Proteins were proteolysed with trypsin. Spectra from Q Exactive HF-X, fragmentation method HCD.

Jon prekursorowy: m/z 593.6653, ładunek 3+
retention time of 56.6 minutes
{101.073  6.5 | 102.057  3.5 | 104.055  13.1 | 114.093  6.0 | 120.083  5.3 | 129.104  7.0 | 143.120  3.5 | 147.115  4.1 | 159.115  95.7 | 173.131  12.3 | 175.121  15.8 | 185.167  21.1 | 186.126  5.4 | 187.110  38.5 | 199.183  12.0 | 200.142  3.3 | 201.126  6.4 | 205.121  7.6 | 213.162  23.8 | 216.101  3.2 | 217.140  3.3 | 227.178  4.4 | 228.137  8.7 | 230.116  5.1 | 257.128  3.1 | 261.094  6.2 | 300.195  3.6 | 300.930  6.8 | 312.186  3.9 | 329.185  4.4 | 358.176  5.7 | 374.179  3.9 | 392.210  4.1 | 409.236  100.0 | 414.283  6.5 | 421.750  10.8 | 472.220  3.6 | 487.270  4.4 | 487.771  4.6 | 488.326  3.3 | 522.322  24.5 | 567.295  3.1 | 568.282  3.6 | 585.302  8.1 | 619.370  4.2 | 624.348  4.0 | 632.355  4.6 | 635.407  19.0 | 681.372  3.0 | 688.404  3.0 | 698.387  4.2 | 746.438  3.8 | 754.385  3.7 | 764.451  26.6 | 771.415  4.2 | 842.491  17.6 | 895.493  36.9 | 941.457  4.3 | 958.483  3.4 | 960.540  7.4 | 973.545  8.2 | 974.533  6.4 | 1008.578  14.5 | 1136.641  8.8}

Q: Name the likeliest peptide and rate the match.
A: SVLNTQQIMEIIPHR, probability 99%

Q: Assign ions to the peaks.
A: imm(Q) 101.073 | imm(E) 102.057 | imm(M) 104.055 | a2 159.115 | y1 175.121 | internal VL-CO 185.167 | b2 187.110 | internal II-CO 199.183 | internal LN-CO 200.142 | y3++ 205.121 | internal VL 213.162 | internal NT 216.101 | internal II 227.178 | internal LN 228.137 | internal TQ 230.116 | internal QQ 257.128 | internal ME 261.094 | b3 300.195 | y2 312.186 | internal LNT 329.185 | internal TQQ 358.176 | internal IME 374.179 | y3-NH3 392.210 | y3 409.236 | internal NTQQ 472.220 | y4 522.322 | y5 635.407 | y6-H2O 746.438 | b7-NH3 754.385 | y6 764.451 | b7 771.415 | y7 895.493 | y8 1008.578 | y9 1136.641